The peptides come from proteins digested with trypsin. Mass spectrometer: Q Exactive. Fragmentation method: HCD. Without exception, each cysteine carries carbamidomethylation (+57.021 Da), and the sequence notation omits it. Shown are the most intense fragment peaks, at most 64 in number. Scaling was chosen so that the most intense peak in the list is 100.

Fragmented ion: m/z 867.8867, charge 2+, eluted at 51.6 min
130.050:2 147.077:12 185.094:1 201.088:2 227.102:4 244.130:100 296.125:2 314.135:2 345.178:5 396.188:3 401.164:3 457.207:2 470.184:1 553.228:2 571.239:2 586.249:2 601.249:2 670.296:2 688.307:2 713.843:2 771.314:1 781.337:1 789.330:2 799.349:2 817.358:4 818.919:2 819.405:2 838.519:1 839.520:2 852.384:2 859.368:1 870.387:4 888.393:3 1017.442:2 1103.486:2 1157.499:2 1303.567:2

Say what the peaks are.
147.077 = y1 +Q, 244.130 = y2 +P, 345.178 = y3 +T, 201.088 = b2 +AE, 601.249 = b6, 789.330 = b8 +ST, 888.393 = b9 +V, 1017.442 = b10 +E, 1303.567 = b13 +SAQ, 130.050 = y1-NH3, 227.102 = y2-NH3, 771.314 = b8-H2O, 870.387 = b9-H2O, 1157.499 = b12-H2O, 859.368 = parent-NH3 2+, 185.094 = int PS, 296.125 = int EPS-H2O, 314.135 = int EPS

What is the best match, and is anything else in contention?
AEPSESSTVESAQSTPQ, probability 0.99